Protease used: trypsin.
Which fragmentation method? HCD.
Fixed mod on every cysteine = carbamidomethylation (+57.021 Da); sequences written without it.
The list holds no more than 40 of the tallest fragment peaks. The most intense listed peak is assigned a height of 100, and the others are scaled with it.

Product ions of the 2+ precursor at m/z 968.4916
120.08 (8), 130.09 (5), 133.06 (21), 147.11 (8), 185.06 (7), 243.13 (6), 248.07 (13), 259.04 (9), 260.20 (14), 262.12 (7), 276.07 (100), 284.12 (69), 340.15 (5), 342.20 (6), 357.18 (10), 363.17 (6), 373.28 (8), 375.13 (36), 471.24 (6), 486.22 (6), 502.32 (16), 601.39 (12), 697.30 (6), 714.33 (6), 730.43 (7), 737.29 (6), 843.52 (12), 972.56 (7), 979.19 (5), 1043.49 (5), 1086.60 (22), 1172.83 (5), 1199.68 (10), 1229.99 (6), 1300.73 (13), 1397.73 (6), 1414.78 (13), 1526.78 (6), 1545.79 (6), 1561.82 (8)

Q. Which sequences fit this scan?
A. DCVFNTLNELEVELLK
Est. probability: 99%

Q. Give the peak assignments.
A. y1 = 147.11, y2 = 260.20, y3 = 373.28, y4 = 502.32, y5 = 601.39, y6 = 730.43, y7 = 843.52, y8 = 972.56, y9 = 1086.60, y10 = 1199.68, y11 = 1300.73, y12 = 1414.78, b2 = 276.07, b3 = 375.13, b6 = 737.29, y1-NH3 = 130.09, a2 = 248.07, int. EL = 243.13, int. FN = 262.12, int. LEV = 342.20, int. LNE = 357.18, int. FNT = 363.17, int. ELEV = 471.24, int. NELE = 486.22, F immonium = 120.08

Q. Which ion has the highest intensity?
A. m/z 276.07 is labelled b2, which refers to the first 2 residues (DC), charge 1+.